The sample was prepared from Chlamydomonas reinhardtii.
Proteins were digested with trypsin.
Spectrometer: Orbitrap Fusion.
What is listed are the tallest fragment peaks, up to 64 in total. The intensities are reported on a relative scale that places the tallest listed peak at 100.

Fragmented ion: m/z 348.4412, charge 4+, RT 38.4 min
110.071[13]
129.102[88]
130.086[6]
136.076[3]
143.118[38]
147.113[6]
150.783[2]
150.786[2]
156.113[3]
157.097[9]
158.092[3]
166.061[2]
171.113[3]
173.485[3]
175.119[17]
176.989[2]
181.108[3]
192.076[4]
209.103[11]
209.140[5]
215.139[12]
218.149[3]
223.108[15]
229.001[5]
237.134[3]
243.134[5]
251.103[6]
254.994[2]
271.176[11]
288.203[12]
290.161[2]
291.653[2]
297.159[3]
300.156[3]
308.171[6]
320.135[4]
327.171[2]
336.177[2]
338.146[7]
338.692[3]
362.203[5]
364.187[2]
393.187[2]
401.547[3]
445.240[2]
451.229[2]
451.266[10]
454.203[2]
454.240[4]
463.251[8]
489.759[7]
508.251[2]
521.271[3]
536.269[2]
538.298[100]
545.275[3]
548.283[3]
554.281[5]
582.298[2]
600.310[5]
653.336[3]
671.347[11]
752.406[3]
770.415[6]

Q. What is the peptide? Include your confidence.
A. GLLEAHVAHTGSAK, probability 99%

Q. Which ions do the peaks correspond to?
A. 110.071 = immonium H, 129.102 = y1-H2O, 130.086 = y1-NH3, 143.118 = a2, 147.113 = y1, 171.113 = b2, 218.149 = y2, 291.653 = y6-H2O++, 308.171 = int. AHV, 320.135 = int. EAH-H2O, 327.171 = y7-H2O++, 336.177 = y7++, 338.146 = int. EAH, 362.203 = y4, 445.240 = y13+++, 451.229 = int. LEAH, 454.240 = y9++, 463.251 = y5, 489.759 = y10++, 545.275 = y11-H2O++, 554.281 = y11++, 582.298 = y6-H2O, 600.310 = y6, 653.336 = y7-H2O, 671.347 = y7, 752.406 = y8-H2O, 770.415 = y8

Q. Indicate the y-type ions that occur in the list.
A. y1, y2, y4, y5, y6, y7, y8, y9, y10, y11 and y13.

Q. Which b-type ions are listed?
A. b2.

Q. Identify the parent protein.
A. glutamate synthase (ferredoxin) (CHLRE_12g514050v5, A0A2K3D3L7), residues 1569 to 1582; number of other genes with the same peptide: 1.

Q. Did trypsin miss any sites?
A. No missed cleavages.